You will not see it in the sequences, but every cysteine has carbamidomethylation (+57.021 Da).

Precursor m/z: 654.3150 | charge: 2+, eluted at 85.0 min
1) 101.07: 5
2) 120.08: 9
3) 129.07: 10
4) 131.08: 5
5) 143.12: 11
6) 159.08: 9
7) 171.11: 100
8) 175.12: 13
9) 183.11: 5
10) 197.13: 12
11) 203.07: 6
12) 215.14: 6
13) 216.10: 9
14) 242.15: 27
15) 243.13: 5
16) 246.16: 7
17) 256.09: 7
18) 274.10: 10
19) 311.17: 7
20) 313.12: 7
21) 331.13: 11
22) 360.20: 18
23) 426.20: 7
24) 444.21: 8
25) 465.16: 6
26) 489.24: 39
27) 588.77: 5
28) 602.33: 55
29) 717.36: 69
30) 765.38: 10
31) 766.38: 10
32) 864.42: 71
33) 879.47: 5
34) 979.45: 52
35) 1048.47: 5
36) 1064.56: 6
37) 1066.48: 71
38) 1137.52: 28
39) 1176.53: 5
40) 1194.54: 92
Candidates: {"IGASDFDIENAR": 0.99}
Theoretical neutral mass: 1306.6153 Da | Error: +0.1 ppm | Backbone bonds with an ion: 11 of 11 | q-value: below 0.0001 | Observed mass: 1306.615 Da | Order taken from the database: none
Fragment assignments:
ion	m/z
int(GA-CO)	101.07
imm(F)	120.08
int(GA)	129.07
int(AS-CO)	131.08
a2	143.12
int(AS)	159.08
b2	171.11
y1	175.12
int(SD)	203.07
int(IE-CO)	215.14
int(GAS)	216.10
b3	242.15
int(IE)	243.13
y2	246.16
int(ASD-H2O)	256.09
int(ASD)	274.10
b4-H2O	311.17
int(GASD)	331.13
y3	360.20
b5-H2O	426.20
b5	444.21
int(SDFD)	465.16
y4	489.24
y11-H2O++	588.77
y5	602.33
y6	717.36
y7	864.42
y8	979.45
y9-H2O	1048.47
y9	1066.48
y10	1137.52
y11-H2O	1176.53
y11	1194.54

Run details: Peptides were generated by digestion with trypsin. Which instrument? Q Exactive.